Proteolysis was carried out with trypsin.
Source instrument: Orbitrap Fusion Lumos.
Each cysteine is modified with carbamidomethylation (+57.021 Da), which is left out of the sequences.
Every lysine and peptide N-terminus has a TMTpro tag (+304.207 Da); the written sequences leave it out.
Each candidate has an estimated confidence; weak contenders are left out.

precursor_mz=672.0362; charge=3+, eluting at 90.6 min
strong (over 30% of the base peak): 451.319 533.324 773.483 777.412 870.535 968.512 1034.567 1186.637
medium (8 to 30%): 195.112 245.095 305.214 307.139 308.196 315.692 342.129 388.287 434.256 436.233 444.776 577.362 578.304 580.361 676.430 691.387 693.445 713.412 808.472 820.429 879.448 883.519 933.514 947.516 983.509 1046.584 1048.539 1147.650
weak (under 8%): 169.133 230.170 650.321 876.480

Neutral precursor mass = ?
Neutral mass: 2013.087 Da; formula: (m/z − 1.00728) × 3.

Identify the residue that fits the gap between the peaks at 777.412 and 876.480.
gap=99.068; residue=valine (V); residue mass=99.068

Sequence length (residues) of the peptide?
Residues: 13.

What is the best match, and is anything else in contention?
EVPM(+15.99)VAVPPVGS(+79.97)K - near certain

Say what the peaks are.
internal PP	195.11
internal PM(+15.99)	245.10
whole tag	305.21
b(1)	434.26
y(5)²⁺	436.23
y(1)	451.32
b(2)	533.32
y(3)-H3PO4	577.36
y(4)-H3PO4	676.43
b(4)-CH4SO	713.41
y(5)-H3PO4	773.48
b(4)	777.41
y(6)-H3PO4	870.54
b(5)	876.48
b(6)-CH4SO	883.52
b(6)	947.52
y(6)	968.51
b(7)	1046.58

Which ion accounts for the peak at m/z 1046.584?
The ion b(7) gives the peak at m/z 1046.584; it corresponds to the first 7 residues (EVPMVAV), charge 1+.